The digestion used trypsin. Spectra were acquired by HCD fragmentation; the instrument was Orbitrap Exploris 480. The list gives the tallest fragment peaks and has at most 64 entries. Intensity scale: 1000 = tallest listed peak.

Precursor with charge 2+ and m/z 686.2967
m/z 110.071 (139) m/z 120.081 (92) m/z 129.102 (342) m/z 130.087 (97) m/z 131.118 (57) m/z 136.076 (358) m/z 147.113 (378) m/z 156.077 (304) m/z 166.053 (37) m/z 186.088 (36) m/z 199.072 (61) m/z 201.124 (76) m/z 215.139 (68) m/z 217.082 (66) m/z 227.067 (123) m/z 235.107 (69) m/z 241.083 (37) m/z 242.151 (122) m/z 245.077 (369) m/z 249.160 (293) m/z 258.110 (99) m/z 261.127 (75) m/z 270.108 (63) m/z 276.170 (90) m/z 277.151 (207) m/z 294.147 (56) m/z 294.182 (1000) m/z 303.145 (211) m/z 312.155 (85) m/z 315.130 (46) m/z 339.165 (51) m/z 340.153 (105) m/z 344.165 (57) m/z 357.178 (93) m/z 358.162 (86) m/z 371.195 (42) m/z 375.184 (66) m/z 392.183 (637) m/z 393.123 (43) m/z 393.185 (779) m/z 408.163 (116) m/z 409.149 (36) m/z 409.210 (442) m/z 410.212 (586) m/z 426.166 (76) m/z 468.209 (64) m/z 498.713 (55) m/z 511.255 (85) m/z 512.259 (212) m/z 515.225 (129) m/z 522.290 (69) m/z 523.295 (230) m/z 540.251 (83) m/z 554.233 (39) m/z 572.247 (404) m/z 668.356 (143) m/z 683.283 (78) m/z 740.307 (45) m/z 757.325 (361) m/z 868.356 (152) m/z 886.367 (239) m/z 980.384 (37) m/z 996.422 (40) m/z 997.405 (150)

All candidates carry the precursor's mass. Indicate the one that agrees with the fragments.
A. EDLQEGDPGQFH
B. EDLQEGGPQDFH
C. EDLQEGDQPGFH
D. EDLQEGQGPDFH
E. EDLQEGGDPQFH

(D)
The counts of b and y ions that match are 6 for A, 6 for B, 6 for C, 8 for D and 6 for E.

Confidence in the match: 99%
Interpreted peaks: 156.077 (y1 +H) | 303.145 (y2 +F) | 515.225 (y4 +PD) | 572.247 (y5 +G) | 757.325 (y7 +GQ) | 886.367 (y8 +E) | 245.077 (b2 +ED) | 358.162 (b3 +L) | 554.233 (y5-18) | 683.283 (y6-17) | 740.307 (y7-17) | 868.356 (y8-18) | 996.422 (y9-18) | 997.405 (y9-17) | 498.713 (y9-18^2+) | 227.067 (b2-18) | 340.153 (b3-18) | 468.209 (b4-18) | 217.082 (a2) | 270.108 (GPD internal) | 315.130 (QEG internal) | 357.178 (DLQ internal) | 371.195 (LQE internal) | 110.071 (immonium H) | 120.081 (immonium F)